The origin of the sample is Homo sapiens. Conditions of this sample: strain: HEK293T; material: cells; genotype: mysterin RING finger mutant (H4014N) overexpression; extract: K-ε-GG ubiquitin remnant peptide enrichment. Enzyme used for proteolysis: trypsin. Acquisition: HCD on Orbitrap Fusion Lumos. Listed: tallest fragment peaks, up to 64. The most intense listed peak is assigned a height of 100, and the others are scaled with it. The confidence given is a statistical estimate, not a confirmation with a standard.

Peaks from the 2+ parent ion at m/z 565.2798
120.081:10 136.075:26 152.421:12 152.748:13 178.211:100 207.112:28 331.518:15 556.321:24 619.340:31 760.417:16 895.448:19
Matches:
  AYFETEK[+114.0429]K, likely
  AYFETEKK[+114.0429], unlikely
Explained peaks (top candidate):
619.340 y4
895.448 y6
207.112 a2
120.081 immonium F
136.075 immonium Y